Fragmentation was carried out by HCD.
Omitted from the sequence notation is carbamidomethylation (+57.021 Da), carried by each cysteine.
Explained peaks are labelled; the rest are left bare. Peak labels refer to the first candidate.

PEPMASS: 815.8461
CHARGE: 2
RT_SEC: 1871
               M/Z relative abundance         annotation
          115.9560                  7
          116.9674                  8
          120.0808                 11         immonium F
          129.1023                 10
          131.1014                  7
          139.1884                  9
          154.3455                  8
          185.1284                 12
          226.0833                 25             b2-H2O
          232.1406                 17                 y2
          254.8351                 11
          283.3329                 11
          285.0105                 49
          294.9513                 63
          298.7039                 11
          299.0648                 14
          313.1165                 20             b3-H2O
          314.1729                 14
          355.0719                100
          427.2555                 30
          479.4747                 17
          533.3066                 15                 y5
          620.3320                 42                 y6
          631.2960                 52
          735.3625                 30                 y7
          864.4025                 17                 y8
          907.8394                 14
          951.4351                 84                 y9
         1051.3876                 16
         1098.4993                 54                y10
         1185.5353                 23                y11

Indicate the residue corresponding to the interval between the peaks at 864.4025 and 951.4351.
The spacing comes out at 87.0326. That corresponds to serine (S), residue mass 87.0320.

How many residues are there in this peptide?
Length: 15 residues.

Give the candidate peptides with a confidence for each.
1. ENSDSFSEDSSTLGR: confident, 99%

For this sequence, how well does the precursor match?
The m/z should be 815.8450 in theory, so the error is +1.4 ppm.

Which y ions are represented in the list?
y2, y5, y6, y7, y8, y9, y10 and y11.

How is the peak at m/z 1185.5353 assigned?
Peak at m/z 1185.5353, assigned y11: the last 11 residues (SFSEDSSTLGR), charge 1+.

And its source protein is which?
Phosphatase and actin regulator 4 (PHACTR4, Q8IZ21), residues 447 to 461.